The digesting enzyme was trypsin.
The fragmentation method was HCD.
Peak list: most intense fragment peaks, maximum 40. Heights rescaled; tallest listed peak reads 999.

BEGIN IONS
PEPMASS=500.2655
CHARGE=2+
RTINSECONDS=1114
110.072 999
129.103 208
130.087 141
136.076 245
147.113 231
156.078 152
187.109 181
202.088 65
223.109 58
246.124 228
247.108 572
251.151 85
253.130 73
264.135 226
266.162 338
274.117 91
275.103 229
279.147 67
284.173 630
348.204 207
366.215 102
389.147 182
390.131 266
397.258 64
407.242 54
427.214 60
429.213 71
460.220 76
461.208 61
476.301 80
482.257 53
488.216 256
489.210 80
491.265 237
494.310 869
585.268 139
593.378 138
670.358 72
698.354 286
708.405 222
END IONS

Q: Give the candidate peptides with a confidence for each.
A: QYDVPLHK
Posterior probability: 99%

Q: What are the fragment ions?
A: 110.072 is H immonium, 494.310 is y4, 284.173 is y2, 266.162 is y2-H2O, 698.354 is b6-H2O, 390.131 is b3-NH3, 488.216 is b4-H2O, 136.076 is Y immonium, 491.265 is prec-H2O 2+, 147.113 is y1, 275.103 is b2-NH3, 264.135 is a2, 708.405 is y6, 129.103 is y1-H2O, 348.204 is PLH internal, 389.147 is b3-H2O, 130.087 is y1-NH3, 585.268 is b5-H2O, 593.378 is y5, 274.117 is b2-H2O, 251.151 is LH internal, 476.301 is y4-H2O, 397.258 is y3, 427.214 is b7 2+

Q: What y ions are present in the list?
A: y1, y2, y3, y4, y5 and y6.

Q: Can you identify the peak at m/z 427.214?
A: For m/z 427.214, the assignment is b7 2+: the first 7 residues (QYDVPLH), charge 2+.

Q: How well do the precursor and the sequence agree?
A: Taking 500.2665 as the calculated m/z, the error equals -2.1 ppm.